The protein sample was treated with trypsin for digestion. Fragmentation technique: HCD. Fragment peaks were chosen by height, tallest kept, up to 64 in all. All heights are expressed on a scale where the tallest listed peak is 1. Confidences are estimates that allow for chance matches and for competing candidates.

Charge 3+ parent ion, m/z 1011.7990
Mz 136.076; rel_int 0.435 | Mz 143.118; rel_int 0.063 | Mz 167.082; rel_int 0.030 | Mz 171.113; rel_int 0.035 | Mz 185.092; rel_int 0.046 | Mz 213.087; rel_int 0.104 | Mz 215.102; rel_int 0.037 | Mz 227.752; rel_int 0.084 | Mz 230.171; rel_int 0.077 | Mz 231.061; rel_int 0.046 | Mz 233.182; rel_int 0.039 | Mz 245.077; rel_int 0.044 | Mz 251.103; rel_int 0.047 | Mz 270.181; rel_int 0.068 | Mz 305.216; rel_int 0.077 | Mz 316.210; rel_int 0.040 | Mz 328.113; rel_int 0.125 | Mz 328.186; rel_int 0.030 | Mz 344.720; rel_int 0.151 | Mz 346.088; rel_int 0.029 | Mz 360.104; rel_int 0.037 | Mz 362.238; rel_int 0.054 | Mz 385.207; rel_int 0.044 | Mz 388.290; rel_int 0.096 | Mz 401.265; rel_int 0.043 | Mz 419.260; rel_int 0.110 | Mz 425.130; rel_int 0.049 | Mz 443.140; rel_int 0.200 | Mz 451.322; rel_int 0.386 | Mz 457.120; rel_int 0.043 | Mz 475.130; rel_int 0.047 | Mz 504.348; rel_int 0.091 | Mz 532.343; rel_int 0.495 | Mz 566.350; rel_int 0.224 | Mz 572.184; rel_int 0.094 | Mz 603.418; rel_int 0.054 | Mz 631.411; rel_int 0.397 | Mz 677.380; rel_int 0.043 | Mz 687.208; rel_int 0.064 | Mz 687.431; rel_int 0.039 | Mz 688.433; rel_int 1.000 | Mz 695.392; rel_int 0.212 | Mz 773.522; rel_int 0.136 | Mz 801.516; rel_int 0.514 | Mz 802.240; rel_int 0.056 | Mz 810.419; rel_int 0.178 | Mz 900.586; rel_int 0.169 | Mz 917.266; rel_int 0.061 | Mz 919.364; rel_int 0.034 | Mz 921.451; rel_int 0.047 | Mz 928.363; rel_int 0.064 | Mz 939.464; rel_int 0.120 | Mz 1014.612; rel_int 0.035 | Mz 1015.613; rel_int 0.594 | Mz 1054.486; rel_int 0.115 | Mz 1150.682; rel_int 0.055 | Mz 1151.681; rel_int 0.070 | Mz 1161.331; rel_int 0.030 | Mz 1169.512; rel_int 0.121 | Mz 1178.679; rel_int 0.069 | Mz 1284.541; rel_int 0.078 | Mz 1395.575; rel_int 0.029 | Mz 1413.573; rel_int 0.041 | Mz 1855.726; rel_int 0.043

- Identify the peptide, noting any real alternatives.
  [TMTpro]-GGLVGLVDYPDDDEDDDEDEDK[TMTpro] [almost certain, 99%]

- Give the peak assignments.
  688.43 is b5; 1015.61 is b8; 801.52 is b6; 532.34 is b3; 136.08 is Y immonium; 631.41 is b4; 451.32 is y1; 566.35 is y2; 695.39 is y3; 443.14 is int PDDD; 810.42 is y4; 900.59 is b7; 773.52 is a6; 328.11 is int PDD; 1169.51 is y7; 939.46 is y5; 1054.49 is y6; 419.26 is b2; 213.09 is int PD; 572.18 is int PDDDE; 504.35 is a3; 1284.54 is y8; 305.22 is tag ion; 1151.68 is a9 M+1; 1178.68 is b9; 270.18 is int GLV; 687.21 is int PDDDED; 928.36 is y13^2; 143.12 is int GL-CO; 1150.68 is a9; 362.24 is b1; 603.42 is a4; 921.45 is y5-H2O; 475.13 is int DDDE; 231.06 is int DD; 185.09 is int PD-CO; 245.08 is int DE; 385.21 is int GLVD; 1855.73 is y13; 677.38 is y3-H2O; 1413.57 is y9; 360.10 is int DDE; 215.10 is int VD; 171.11 is int GL; 919.36 is y13-H2O^2; 328.19 is int LVD; 346.09 is int DDD; 1395.58 is y9-H2O

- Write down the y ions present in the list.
  y1, y2, y3, y4, y5, y6, y7, y8, y9 and y13.

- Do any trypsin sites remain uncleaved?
  The peptide contains none.

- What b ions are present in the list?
  b1, b2, b3, b4, b5, b6, b7, b8 and b9.